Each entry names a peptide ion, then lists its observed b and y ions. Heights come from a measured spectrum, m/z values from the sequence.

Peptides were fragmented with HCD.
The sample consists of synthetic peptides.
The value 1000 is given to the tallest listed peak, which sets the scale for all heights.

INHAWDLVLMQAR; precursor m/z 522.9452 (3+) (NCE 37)
175.119 / 220 <y1>
246.156 / 71 <y2>
253.131 / 18 <y4^2>
365.193 / 182 <b3>
369.172 / 47 <b6^2>
374.215 / 303 <y3>
436.230 / 186 <b4>
505.255 / 694 <y4>
618.339 / 1000 <y5>
622.310 / 61 <b5>
717.408 / 189 <y6>
737.337 / 440 <b6>
850.421 / 243 <b7>
949.489 / 66 <b8>

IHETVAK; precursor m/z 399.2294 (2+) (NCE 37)
147.113 / 1000 <y1>
218.150 / 746 <y2>
251.150 / 899 <b2>
342.687 / 733 <y6^2>
380.193 / 201 <b3>
547.309 / 219 <y5>

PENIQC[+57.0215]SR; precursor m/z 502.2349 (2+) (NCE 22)
175.119 / 205 <y1>
227.103 / 602 <b2>
341.146 / 254 <b3>
422.182 / 200 <y3>
453.709 / 64 <y7^2>
454.230 / 225 <b4>
550.240 / 570 <y4>
582.288 / 78 <b5>
663.324 / 254 <y5>
777.367 / 1000 <y6>
906.410 / 353 <y7>

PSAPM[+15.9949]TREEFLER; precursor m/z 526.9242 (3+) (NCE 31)
175.119 / 91 <y1>
185.092 / 130 <b2>
256.129 / 56 <b3>
282.661 / 2 <y4^2>
304.162 / 6 <y2>
353.182 / 2 <b4>
411.703 / 6 <y6^2>
417.246 / 7 <y3>
489.754 / 18 <y7^2>
500.217 / 4 <b5>
508.229 / 9 <b9^2>
540.278 / 21 <y8^2>
564.314 / 38 <y4>
613.795 / 22 <y9^2>
662.322 / 452 <y10^2>
693.357 / 18 <y5>
697.840 / 412 <y11^2>
702.827 / 6 <b12^2>
741.356 / 1000 <y12^2>
822.399 / 20 <y6>
1162.520 / 2 <b10>